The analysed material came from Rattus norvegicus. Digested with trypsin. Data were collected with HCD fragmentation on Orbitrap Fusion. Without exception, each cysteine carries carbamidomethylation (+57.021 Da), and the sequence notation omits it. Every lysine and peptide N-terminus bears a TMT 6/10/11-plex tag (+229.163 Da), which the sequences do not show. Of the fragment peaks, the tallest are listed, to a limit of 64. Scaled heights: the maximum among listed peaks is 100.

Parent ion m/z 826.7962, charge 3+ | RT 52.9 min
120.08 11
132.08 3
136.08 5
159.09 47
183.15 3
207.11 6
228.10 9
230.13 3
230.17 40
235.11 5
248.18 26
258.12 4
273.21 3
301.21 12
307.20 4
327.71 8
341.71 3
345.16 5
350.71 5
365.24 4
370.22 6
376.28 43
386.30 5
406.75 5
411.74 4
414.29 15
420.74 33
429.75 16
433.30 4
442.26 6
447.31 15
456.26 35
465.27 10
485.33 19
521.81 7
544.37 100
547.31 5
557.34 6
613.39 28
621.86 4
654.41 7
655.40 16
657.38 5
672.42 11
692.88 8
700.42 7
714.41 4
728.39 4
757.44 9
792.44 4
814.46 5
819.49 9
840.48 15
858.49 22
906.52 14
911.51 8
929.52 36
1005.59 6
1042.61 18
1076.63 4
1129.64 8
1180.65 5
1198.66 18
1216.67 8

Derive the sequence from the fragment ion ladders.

Precursor m/z 826.7962, charge 3+, neutral mass 2477.367 Da.

Reading from the C-terminal end, the y series starts at water plus a proton (19.018):
y1 376.28: +357.26 = K(+229.16)
y2 447.31: +71.03 = A
y3 544.37: +97.06 = P
y4 672.42: +128.05 = Q
y5 819.49: +147.07 = F
y6 906.52: +87.03 = S
y7 1005.59: +99.07 = V
y8 1076.63: +71.04 = A
MH+ minus the last y ion: 1401.74 = an open gap

b series, reading in from the N-terminus, initial value a proton (1.007):
b1 301.21: +300.20 = A with the terminal +229.16
b2 414.29: +113.08 = L/I
b3 485.33: +71.04 = A
b4 613.39: +128.06 = Q
b5 700.42: +87.03 = S
b6 757.44: +57.02 = G
b7 858.49: +101.05 = T
b8 929.52: +71.03 = A
b9 1042.61: +113.09 = L/I
b10 1129.64: +87.03 = S
b11 1216.67: +87.03 = S

Between the cleavages of b 1216.67 and y 1076.63, by the precursor mass: 186.08 = W

The peptide comes out as AIAQSGTALSSWAVSFQPAK, calculated mass 2477.368 Da. Telling L from I takes more than these masses.

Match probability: 99%
Ions assigned:
120.08 immonium F
159.09 immonium W
207.11 internal-SF-CO
230.13 internal-WA-CO
230.17 intact tag
235.11 internal-SF
258.12 internal-WA
273.21 a1+
301.21 b1+
345.16 internal-SWA
376.28 y1+
386.30 a2+
414.29 b2+
447.31 y2+
485.33 b3+
544.37 y3+
613.39 b4+
654.41 y4-H2O+
655.40 y4-NH3+
672.42 y4+
700.42 b5+
757.44 b6+
819.49 y5+
840.48 b7-H2O+
858.49 b7+
906.52 y6+
911.51 b8-H2O+
929.52 b8+
1005.59 y7+
1042.61 b9+
1076.63 y8+
1129.64 b10+
1198.66 b11-H2O+
1216.67 b11+